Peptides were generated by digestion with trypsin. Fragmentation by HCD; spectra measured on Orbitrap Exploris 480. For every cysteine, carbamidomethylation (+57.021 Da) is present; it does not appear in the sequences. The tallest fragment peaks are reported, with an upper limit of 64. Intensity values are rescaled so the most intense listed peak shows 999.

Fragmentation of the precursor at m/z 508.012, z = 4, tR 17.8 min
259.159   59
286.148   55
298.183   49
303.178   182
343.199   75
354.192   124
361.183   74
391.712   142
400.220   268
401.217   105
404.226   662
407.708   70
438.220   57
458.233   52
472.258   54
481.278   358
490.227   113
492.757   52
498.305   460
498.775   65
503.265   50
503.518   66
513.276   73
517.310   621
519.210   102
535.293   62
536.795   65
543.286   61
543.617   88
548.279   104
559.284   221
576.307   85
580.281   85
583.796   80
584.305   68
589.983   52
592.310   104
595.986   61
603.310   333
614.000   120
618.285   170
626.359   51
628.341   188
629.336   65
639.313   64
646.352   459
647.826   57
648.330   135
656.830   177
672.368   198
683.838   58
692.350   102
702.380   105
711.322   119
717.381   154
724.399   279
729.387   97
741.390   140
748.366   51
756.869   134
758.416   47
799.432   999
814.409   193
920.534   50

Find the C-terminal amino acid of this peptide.
Arginine, symbol R.

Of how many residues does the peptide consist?
Peptide length = 17 residues.

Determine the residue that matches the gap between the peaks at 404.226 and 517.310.
That is a gap of 113.084, so it matches leucine or isoleucine (L/I) (residue mass 113.084).

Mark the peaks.
303.178 is y2 +QR; 404.226 is y3 +T; 517.310 is y4 +L; 259.159 is y4++; 646.352 is y5 +E; 717.381 is y6 +A; 595.986 is y15+++; 513.276 is b4; 626.359 is b5 +L; 741.390 is b6 +D; 492.757 is b8++ +KD; 592.310 is b10++ +AQ; 656.830 is b11++ +E; 438.220 is b11+++; 692.350 is b12++ +A; 756.869 is b13++ +E; 286.148 is y2-NH3; 628.341 is y5-H2O; 583.796 is b10-NH3++; 647.826 is b11-H2O++; 683.838 is b12-NH3++; 343.199 is internal LTQ

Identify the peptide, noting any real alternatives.
#1 DQLRLDKDAQEAELTQR, probability 99%
Likely co-fragmented peptide: KALANPEPVIEDAR (3+), giving 361.183 is y3; 490.227 is y4; 498.305 is b5; 603.310 is y5; 702.380 is y6; 724.399 is b7; 799.432 is y7